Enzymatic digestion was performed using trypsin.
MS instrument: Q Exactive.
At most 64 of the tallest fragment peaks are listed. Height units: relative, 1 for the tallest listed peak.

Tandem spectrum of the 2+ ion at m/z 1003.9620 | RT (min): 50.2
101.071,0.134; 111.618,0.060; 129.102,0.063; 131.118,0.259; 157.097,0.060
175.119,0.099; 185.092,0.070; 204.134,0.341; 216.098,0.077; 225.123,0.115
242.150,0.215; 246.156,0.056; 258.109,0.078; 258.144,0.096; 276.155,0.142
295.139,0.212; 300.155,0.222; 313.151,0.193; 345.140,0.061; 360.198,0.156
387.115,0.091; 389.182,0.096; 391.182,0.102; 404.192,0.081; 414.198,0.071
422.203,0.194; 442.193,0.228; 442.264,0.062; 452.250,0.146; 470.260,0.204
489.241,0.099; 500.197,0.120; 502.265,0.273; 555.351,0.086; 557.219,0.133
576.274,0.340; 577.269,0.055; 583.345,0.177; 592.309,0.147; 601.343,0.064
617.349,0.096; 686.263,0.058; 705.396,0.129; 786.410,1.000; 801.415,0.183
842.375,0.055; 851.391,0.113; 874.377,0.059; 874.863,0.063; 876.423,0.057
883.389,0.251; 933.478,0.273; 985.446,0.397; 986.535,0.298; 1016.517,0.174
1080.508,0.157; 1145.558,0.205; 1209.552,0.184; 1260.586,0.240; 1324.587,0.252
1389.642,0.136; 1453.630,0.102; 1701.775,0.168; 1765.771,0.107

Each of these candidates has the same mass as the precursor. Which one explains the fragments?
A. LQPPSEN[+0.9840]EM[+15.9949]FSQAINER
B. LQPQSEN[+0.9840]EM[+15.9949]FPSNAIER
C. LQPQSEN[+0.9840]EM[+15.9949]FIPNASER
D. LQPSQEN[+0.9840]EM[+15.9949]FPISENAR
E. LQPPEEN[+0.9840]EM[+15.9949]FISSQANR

LQPSQEN[+0.9840]EM[+15.9949]FPISENAR (D).

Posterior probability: 99%
Interpreted peaks:
  786.410 y7
  576.274 y5
  933.478 y8
  1324.587 y11
  883.389 y15^2
  1260.586 y11-CH4SO
  442.193 int(PSQE)
  242.150 b2
  295.139 int(QPS-H2O)
  1145.558 y10-CH4SO
  313.151 int(QPS)
  1209.552 y10
  1016.517 y9-CH4SO
  1701.775 y15-CH4SO
  1080.508 y9
  360.198 y3
  101.071 immonium Q
  557.219 int(PSQEN[+0.9840])
  225.123 b2-NH3
  851.391 y15-CH4SO^2
  1765.771 y15
  1453.630 y12
  175.119 y1
  489.241 y4
  345.140 int(SQE)
  874.377 y15-H2O^2
  686.263 int(PSQEN[+0.9840]E)
  246.156 y2